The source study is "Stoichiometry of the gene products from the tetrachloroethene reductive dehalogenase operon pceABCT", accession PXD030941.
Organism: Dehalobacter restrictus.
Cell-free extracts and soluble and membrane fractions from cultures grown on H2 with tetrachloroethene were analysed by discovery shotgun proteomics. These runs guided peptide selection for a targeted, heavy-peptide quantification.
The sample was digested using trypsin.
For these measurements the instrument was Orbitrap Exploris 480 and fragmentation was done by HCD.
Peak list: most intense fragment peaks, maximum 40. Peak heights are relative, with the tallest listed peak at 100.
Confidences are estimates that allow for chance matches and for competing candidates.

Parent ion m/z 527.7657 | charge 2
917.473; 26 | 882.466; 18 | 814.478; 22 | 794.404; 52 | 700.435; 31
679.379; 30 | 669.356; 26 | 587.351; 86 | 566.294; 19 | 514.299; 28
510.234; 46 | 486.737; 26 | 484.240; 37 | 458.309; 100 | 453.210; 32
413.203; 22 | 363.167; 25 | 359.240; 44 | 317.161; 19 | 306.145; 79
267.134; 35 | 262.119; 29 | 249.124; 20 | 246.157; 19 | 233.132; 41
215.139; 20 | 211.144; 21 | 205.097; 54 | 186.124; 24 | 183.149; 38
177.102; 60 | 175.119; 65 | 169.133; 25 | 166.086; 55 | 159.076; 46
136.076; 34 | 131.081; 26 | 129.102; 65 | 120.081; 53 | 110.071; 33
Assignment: M(ox)LDLLYDR - secure, 99%
PTMs: oxidation on M1
Formula: C46H75N11O15S
Mass error: +0.3 ppm
Share of listed intensity explained: 18%
Cleavages seen: 5 of 7
Protein's organism: Dehalobacter restrictus
Precursor neutral mass: 1053.517 Da
Fragment matches: 136.076 imm(Y), 175.119 y1, 233.132 a2, 453.210 y3, 566.294 y4, 679.379 y5, 794.404 y6
Probable second peptide in the scan: GKPLASDVNLEVLAR, charge 3, m/z 527.97; its peaks: 186.124 b2, 246.157 y2, 359.240 y3, 458.309 y4, 587.351 y5, 669.356 b7, 700.435 y6, 814.478 y7, 882.466 b9